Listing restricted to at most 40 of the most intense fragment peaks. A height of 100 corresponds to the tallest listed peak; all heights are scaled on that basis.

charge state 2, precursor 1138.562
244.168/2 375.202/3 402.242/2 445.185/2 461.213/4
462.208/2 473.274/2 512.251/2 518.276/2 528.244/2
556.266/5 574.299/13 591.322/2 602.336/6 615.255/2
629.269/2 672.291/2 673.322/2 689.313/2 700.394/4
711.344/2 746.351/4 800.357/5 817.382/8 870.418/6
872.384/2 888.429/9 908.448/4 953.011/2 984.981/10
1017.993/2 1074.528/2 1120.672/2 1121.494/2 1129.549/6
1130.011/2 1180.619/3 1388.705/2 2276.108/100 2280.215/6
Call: GANAFLN(deam)GAAPGGSGVGGAFNLMPK (90%)
PTMs: deamidation on N7
Share of listed intensity explained: 74%
Source protein: TonB-dependent receptor (CCNA_03023, A0A0H3CAJ6)
Residues: 152-176
Observed mass: 2275.109 Da
Residues whose order the peaks leave open: G1-A2, N3-F5, P11-F20, N21-L22, P24-K25
Peak identities:
y2: 244.17
y3: 375.20
b5: 461.21
b6: 574.30
y5: 602.34
b7-NH3: 672.29
b7: 689.31
b8: 746.35
b9-NH3: 800.36
b9: 817.38
b10-H2O: 870.42
b10: 888.43
y20++: 908.45
y23++: 1074.53
p-H2O++: 1129.55
y15: 1388.71
p: 2276.11

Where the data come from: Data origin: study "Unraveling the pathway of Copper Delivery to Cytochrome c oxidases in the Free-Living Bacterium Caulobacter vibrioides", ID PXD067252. Sampled organism(s): Caulobacter vibrioides NA1000. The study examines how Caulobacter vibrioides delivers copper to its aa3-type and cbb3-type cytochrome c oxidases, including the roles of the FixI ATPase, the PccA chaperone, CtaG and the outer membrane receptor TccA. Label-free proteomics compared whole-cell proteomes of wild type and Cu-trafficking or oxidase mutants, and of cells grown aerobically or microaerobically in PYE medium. Protein digestion was performed with trypsin. MS used: timsTOF Pro.